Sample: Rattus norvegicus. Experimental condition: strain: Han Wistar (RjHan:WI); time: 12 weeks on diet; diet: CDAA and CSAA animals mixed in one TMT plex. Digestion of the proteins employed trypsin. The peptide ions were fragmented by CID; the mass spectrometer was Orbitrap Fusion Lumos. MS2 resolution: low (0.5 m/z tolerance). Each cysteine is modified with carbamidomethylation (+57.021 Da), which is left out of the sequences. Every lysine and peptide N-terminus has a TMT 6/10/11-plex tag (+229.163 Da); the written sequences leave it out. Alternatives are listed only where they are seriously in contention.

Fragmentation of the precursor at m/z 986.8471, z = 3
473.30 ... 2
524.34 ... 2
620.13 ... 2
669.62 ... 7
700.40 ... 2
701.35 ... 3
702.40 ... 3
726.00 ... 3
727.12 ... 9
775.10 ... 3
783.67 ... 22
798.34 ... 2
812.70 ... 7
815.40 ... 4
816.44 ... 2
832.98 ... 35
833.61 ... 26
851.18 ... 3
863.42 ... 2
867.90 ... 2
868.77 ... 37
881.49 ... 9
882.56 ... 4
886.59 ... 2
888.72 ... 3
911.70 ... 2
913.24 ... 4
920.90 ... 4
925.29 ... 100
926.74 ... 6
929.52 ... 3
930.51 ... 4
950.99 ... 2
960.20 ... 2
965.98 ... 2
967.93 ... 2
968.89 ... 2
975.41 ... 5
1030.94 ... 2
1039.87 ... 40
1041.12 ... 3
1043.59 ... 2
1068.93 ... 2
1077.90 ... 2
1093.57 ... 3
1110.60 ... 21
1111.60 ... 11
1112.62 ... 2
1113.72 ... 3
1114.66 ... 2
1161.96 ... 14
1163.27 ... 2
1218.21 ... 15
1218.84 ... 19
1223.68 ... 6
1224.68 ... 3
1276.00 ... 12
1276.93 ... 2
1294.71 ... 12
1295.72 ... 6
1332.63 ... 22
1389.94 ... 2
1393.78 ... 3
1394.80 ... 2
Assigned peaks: {"524.34": "y(4)", "1110.60": "y(9)", "1223.68": "y(10)", "1294.71": "y(11)", "1393.78": "y(12)", "669.62": "b(8)++", "727.12": "b(9)++", "783.67": "b(10)++", "832.98": "b(11)++", "868.77": "b(12)++", "925.29": "b(13)++", "1161.96": "b(17)++", "1218.21": "b(18)++", "1276.00": "b(19)++", "1332.63": "b(20)++", "1093.57": "y(9)-NH3", "881.49": "y(7) or b(6)", "1039.87": "y(16)++ or b(15)++", "1111.60": "y(9) 13C", "1224.68": "y(10) 13C", "1295.72": "y(11) 13C", "1394.80": "y(12) 13C"}
What it could be:
  AAFSCDKVDIVAINDPFIDLNY | secure, 99%
PTMs: only the fixed ones; Formula: C129[13C]8H210N28[15N]2O40S; Calculated monoisotopic mass: 2957.5250 Da; Error: -1.9 ppm; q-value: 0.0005; Neutral mass: 2957.519 Da; Termini: one end was not made by the enzyme; Order not fixed by the main ion series: A1-V8, N14-F17, N21-Y22